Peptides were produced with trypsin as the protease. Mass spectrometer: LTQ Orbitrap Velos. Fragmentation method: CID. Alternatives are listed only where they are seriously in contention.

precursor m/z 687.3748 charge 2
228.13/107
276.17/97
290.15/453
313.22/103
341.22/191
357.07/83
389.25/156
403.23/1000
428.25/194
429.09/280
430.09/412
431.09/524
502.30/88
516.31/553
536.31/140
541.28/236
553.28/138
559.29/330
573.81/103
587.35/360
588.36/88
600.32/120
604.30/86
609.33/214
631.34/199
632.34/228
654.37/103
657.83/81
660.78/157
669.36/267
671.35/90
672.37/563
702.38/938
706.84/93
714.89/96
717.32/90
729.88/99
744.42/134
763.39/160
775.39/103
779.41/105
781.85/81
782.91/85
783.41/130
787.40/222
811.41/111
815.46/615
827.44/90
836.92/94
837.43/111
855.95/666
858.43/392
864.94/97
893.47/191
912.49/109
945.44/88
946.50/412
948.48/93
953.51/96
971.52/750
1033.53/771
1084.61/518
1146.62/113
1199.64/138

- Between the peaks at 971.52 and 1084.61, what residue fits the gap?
  A gap of 113.09 fits leucine or isoleucine (L/I), residue mass 113.08.

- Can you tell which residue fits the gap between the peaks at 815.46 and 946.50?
  The spacing of 131.04 matches methionine (M), whose residue mass is 131.04.

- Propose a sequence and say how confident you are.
  GVALSMLDALLDR
Confidence: 0.99

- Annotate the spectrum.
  [(228.13, "b3"), (290.15, "y2"), (313.22, "a4"), (341.22, "b4"), (403.23, "y3"), (428.25, "b5"), (516.31, "y4"), (541.28, "b6-18"), (559.29, "b6"), (573.81, "y10^2"), (587.35, "y5"), (600.32, "y11-18^2"), (609.33, "y11^2"), (654.37, "b7-18"), (672.37, "b7"), (702.38, "y6"), (787.40, "b8"), (815.46, "y7"), (858.43, "b9"), (946.50, "y8"), (953.51, "b10-18"), (971.52, "b10"), (1033.53, "y9"), (1084.61, "b11"), (1146.62, "y10"), (1199.64, "b12")]

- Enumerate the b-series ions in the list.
  b3, b4, b5, b6, b7, b8, b9, b10, b11 and b12.

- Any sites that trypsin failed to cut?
  Missed cleavages: none.